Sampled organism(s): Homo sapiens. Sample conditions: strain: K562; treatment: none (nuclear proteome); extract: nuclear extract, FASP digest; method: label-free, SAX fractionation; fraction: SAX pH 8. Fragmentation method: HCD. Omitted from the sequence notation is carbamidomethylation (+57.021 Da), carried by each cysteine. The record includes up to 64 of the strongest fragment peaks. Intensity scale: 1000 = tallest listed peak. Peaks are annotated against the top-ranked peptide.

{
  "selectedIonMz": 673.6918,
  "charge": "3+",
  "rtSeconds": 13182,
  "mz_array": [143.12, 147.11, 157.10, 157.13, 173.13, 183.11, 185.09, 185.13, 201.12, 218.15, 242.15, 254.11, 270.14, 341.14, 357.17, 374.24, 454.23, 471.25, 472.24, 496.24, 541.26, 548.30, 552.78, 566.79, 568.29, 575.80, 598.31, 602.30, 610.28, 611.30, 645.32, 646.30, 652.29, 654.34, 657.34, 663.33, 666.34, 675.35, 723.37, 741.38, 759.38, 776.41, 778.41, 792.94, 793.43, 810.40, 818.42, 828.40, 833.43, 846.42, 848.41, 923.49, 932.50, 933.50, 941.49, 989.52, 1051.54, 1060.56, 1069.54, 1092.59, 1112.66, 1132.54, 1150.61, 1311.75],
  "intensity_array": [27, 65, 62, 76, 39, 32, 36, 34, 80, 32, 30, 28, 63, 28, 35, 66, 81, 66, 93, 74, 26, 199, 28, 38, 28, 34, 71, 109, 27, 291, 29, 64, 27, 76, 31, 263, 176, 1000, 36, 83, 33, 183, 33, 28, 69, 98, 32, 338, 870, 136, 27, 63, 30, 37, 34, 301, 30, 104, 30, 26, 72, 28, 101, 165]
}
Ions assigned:
833.43,y8
828.40,b9-H2O
989.52,y10
663.33,y6
548.30,y5
776.41,y7
846.42,b9
1060.56,y11
472.24,b5
741.38,b8-H2O
454.23,b5-H2O
201.12,int(SL)
157.13,int(IA-CO)
374.24,y3
147.11,y1
646.30,b7
157.10,a2
173.13,int(SL-CO)
185.09,b2
941.49,b10-H2O
185.13,int(IA)
759.38,b8
183.11,int(SL-H2O)
818.42,a9
1069.54,b12-H2O
242.15,int(IAG)
932.50,y9
645.32,y6-H2O
254.11,b3-H2O
341.14,b4-H2O
541.26,b6-H2O
First choice: SPSSLSSLSIAGVGLDSSNLK 99%
Molecular formula: C85H147N23O33
Theoretical neutral mass: 2018.0532 Da
Precursor error: +0.2 ppm
Share of listed intensity explained: 53%
Measured neutral mass: 2018.054 Da
Residues whose order the peaks leave open: S1-P2, S3-L5, N19-L20